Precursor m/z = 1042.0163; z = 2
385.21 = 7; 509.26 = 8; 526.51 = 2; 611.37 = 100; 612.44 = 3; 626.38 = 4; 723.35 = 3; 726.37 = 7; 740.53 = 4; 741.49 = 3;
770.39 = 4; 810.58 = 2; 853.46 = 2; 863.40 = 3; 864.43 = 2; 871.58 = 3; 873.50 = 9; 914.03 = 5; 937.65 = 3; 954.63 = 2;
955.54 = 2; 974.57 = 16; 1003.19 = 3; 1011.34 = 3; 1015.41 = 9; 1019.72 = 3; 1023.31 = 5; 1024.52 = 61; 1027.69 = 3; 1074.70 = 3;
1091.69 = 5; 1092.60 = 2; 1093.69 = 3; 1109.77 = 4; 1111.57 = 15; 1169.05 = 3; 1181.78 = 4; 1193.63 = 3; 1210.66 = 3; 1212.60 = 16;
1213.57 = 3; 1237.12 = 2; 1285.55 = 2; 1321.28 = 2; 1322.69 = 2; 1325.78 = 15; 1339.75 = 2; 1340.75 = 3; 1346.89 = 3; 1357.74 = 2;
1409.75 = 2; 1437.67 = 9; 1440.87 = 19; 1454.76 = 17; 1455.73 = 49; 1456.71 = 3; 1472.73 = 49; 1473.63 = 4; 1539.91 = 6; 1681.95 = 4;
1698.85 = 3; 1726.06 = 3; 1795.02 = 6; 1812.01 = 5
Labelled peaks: 611.37 y5, 1472.73 b12, 1455.73 b12-NH3, 1440.87 y12, 1454.76 b12-H2O, 1212.60 y10, 974.57 y8, 1111.57 y9, 1325.78 y11, 873.50 y7, 385.21 y3, 726.37 y6, 1795.02 b15-NH3, 1539.91 y13, 914.03 y15++, 1812.01 b15, 1091.69 b9-H2O, 626.38 b5-NH3, 1473.63 b12 iso1, 740.53 b6-H2O, 770.39 y13++, 1681.95 b14-NH3, 1210.66 b10, 1456.71 b12-NH3 iso1, 612.44 y5 iso1, 1093.69 y9-H2O, 1193.63 b10-NH3, 863.40 y14++, 871.58 b7, 1340.75 b11-NH3, 1213.57 y10 iso1, 1698.85 b14, 954.63 b8-H2O, 1357.74 b11, 853.46 b7-H2O, 1339.75 b11-H2O
Likeliest peptide: [Carbamidomethyl]-QATWVDLTHTFDPEIPR
Match confidence: less likely

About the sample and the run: The material is from Staphylococcus aureus subsp. aureus str. Newman. The sample: strain: Newman; material: cells; medium: chemically defined medium without methionine; treatment: methionine addition after methionine deprivation; dose: 10 mM methionine. Enzyme used for proteolysis: trypsin. Low-resolution MS/MS; allow 0.5 m/z on fragment masses.